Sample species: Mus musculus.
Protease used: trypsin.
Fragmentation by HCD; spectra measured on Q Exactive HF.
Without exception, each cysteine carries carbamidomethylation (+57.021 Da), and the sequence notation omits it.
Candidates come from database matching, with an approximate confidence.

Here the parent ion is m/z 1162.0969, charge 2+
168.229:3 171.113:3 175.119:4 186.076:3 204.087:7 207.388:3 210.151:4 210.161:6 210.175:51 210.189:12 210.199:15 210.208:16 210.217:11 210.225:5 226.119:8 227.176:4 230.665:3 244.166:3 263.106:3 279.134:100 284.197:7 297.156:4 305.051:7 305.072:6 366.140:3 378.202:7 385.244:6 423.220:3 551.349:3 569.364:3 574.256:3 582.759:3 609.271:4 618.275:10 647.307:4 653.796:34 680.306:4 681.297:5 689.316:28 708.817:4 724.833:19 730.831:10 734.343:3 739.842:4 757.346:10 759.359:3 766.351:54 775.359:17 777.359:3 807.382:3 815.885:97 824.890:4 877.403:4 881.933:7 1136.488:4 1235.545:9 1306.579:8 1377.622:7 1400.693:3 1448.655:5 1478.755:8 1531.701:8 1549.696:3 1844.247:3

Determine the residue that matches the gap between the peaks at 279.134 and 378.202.
The interval measures 99.068 and matches valine (V), residue mass 99.068.

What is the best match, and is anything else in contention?
AVLTM[Oxidation]DETGTEAAAATVLLAVPY (firm, 99%)

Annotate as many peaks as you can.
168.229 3 n/a
171.113 3 b2
175.119 4 n/a
186.076 3 n/a
204.087 7 n/a
207.388 3 n/a
210.151 4 n/a
210.161 6 n/a
210.175 51 n/a
210.189 12 n/a
210.199 15 n/a
210.208 16 n/a
210.217 11 n/a
210.225 5 n/a
226.119 8 n/a
227.176 4 n/a
230.665 3 n/a
244.166 3 n/a
263.106 3 n/a
279.134 100 y2
284.197 7 b3
297.156 4 n/a
305.051 7 n/a
305.072 6 n/a
366.140 3 n/a
378.202 7 y3
385.244 6 b4
423.220 3 n/a
551.349 3 n/a
569.364 3 n/a
574.256 3 n/a
582.759 3 n/a
609.271 4 n/a
618.275 10 n/a
647.307 4 b6
653.796 34 n/a
680.306 4 n/a
681.297 5 n/a
689.316 28 n/a
708.817 4 n/a
724.833 19 n/a
730.831 10 n/a
734.343 3 n/a
739.842 4 n/a
757.346 10 n/a
759.359 3 n/a
766.351 54 n/a
775.359 17 n/a
777.359 3 n/a
807.382 3 n/a
815.885 97 n/a
824.890 4 n/a
877.403 4 b8
881.933 7 n/a
1136.488 4 n/a
1235.545 9 b12
1306.579 8 b13
1377.622 7 b14
1400.693 3 n/a
1448.655 5 b15
1478.755 8 n/a
1531.701 8 b16-H2O
1549.696 3 b16
1844.247 3 n/a

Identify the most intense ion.
That's y2 at m/z 279.134, in other words the last 2 residues (PY), charge 1+.

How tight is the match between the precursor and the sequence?
Compared with the calculated m/z (1162.0905), the error amounts to +5.5 ppm.